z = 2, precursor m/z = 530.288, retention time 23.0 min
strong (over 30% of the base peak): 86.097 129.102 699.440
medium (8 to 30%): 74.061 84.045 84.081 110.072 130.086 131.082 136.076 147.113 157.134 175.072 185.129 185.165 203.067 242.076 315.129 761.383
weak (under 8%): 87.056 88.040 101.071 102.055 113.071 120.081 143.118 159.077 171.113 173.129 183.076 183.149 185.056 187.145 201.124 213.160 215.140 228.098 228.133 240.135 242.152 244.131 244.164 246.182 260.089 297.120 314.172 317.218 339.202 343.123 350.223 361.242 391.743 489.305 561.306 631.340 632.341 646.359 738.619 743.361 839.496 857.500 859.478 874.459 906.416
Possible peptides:
- DSGTPLQTLK - 99%
Calculated monoisotopic mass: 1058.5608 Da
Bonds covered: 6 of 9
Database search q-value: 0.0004
Source protein: Glycerol kinase (glpK, E6MJW5)
Position in protein: 396-405
Species: Pseudoramibacter alactolyticus
Precursor neutral mass: 1058.561 Da
Ion assignments:
  147.11 y1
  361.24 y3
  489.31 y4
  699.44 y6
  350.22 y6++
  857.50 y8
  203.07 b2
  260.09 b3
  129.10 y1-H2O
  130.09 y1-NH3
  391.74 y7-H2O++
  839.50 y8-H2O
  185.06 b2-H2O
  242.08 b3-H2O
  343.12 b4-H2O
  88.04 a1
  175.07 a2
  131.08 int(GT-CO)
  159.08 int(GT)
  187.15 int(TL-CO)
  215.14 int(TL)
  242.15 int(LQ)
  339.20 int(PLQ)
  74.06 immonium T
  84.05 immonium Q-NH3
  84.08 immonium K-NH3
  86.10 immonium L/I
  101.07 immonium Q

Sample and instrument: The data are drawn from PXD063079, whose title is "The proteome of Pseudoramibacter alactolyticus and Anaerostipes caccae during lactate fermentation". The study's record names Anaerostipes caccae and Pseudoramibacter alactolyticus. Proteomics of the chain-elongating bacteria Pseudoramibacter alactolyticus and Anaerostipes caccae grown on lactate with added acetate. For P. alactolyticus, the effect of leaving out acetate on the soluble proteome was also tested by comparing cultures grown on lactate with and without acetate. Conditions of this sample: material: cells; time: mid-exponential phase. The proteins underwent trypsin digestion. The peptide ions were fragmented by HCD; the mass spectrometer was Q Exactive.